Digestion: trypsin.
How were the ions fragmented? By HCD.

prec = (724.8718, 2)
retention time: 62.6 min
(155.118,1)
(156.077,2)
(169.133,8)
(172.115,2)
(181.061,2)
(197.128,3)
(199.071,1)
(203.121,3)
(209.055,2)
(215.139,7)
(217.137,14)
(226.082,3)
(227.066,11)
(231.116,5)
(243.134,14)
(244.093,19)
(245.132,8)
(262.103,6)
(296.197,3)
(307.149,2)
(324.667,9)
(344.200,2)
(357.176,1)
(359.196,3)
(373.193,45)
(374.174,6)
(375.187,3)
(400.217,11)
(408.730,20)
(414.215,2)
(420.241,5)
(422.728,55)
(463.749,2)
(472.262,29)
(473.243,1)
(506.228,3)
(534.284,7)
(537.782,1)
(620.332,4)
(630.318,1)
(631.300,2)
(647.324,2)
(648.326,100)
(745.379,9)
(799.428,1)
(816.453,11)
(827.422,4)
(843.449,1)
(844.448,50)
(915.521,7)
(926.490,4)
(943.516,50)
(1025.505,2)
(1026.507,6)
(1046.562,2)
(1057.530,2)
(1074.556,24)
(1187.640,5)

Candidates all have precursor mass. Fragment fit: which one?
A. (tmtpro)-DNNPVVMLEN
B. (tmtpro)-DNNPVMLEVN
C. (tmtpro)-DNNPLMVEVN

It is A, (tmtpro)-DNNPVVMLEN. b and y ion matches: 11 for A, 5 for B and 4 for C.

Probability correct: 0.99
Fragment ions:
* 262.10 = y2
* 375.19 = y3
* 506.23 = y4
* 420.24 = b1
* 534.28 = b2
* 648.33 = b3
* 745.38 = b4
* 844.45 = b5
* 943.52 = b6
* 1074.56 = b7
* 1187.64 = b8
* 244.09 = y2-H2O
* 357.18 = y3-H2O
* 630.32 = b3-H2O
* 631.30 = b3-NH3
* 827.42 = b5-NH3
* 926.49 = b6-NH3
* 1057.53 = b7-NH3
* 620.33 = a3
* 816.45 = a5
* 915.52 = a6
* 1046.56 = a7
* 169.13 = internal PV-CO
* 197.13 = internal PV
* 203.12 = internal VM-CO
* 215.14 = internal LE-CO
* 217.14 = internal ML-CO
* 231.12 = internal VM
* 243.13 = internal LE
* 245.13 = internal ML
* 296.20 = internal PVV
* 344.20 = internal VML
* 374.17 = internal MLE
* 473.24 = internal VMLE